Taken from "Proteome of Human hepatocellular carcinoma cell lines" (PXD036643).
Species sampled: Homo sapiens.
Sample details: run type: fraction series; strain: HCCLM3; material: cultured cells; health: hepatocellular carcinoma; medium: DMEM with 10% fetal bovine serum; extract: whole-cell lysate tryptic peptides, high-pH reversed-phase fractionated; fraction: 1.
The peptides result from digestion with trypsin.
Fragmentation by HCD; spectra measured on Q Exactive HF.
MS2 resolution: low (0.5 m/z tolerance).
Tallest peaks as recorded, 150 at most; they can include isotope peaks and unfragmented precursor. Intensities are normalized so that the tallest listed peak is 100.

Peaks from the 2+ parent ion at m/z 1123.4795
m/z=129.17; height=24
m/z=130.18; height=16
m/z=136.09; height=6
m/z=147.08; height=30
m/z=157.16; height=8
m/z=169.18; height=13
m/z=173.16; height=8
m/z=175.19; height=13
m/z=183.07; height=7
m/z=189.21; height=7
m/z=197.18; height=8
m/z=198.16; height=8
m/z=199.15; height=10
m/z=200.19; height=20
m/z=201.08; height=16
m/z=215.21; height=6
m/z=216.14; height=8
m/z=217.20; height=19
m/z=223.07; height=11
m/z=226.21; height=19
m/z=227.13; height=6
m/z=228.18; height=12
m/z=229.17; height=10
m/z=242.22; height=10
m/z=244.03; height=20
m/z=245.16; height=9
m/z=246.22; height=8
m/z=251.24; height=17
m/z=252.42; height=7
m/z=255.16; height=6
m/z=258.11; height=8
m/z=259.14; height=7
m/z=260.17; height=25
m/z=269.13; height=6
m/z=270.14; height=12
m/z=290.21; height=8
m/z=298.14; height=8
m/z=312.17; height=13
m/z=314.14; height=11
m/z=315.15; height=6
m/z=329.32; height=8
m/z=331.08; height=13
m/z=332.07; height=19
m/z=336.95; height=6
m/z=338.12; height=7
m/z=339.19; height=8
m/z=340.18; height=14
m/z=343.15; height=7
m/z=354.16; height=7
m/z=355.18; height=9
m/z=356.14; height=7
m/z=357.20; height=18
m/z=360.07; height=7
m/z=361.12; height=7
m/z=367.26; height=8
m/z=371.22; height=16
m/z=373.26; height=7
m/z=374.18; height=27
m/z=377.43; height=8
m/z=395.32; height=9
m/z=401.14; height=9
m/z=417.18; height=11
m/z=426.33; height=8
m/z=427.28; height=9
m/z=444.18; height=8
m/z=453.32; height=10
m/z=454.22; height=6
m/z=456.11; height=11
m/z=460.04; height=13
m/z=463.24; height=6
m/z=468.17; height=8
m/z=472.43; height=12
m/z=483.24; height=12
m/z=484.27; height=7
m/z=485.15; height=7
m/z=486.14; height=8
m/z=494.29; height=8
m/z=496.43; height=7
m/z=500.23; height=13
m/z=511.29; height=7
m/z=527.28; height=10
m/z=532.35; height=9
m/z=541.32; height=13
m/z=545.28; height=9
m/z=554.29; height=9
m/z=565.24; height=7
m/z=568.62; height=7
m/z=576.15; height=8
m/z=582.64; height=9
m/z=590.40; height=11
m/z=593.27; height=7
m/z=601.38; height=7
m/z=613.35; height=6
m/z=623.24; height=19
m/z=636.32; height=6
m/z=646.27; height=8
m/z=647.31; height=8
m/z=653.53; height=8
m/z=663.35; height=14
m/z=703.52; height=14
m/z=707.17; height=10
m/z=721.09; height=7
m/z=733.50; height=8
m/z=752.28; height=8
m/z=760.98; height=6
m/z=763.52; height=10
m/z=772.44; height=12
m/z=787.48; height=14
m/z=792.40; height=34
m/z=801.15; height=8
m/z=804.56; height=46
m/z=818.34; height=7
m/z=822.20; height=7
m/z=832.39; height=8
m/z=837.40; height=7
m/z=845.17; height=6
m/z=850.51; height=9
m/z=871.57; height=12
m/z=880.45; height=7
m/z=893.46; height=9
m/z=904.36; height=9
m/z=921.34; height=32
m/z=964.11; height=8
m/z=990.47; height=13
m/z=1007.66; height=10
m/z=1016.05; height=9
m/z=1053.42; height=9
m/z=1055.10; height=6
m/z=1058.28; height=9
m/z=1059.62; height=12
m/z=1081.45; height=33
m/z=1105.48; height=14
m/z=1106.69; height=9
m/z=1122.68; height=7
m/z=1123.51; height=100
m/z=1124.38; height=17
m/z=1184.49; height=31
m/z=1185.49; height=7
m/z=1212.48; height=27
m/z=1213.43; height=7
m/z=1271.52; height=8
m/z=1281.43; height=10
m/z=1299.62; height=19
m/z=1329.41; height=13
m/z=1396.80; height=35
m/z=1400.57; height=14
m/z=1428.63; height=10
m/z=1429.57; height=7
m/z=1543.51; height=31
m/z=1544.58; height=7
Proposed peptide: VDREYEEC(+57.02)MSEDLSENIK
P(correct): 0.99
Not ruled out: none
Elemental formula: C91H144N24O38S2; Monoisotopic mass: 2244.9515 Da; Error: -3.1 ppm; Intensity explained: 27%; Taxon: Homo sapiens; Measured neutral mass: 2244.944 Da; Residues whose order the peaks leave open: V1-D2, S14-E15
Peak annotations: 129.17 is y1-18, 136.09 is immonium Y, 147.08 is y1, 197.18 is b2-18, 215.21 is b2, 242.22 is y2-18, 260.17 is y2, 343.15 is a3, 354.16 is b3-17, 371.22 is b3, 374.18 is y3, 483.24 is b4-17, 500.23 is b4, 590.40 is y5, 646.27 is b5-17, 663.35 is b5, 703.52 is y6, 792.40 is b6 or y13^2, 818.34 is y7, 904.36 is b7-17, 921.34 is b7, 1053.42 is a8, 1081.45 is b8, 1212.48 is b9, 1213.43 is b9 isotope, 1281.43 is b10-18, 1299.62 is b10, 1428.63 is b11, 1429.57 is b11 isotope, 1543.51 is b12, 1544.58 is b12 isotope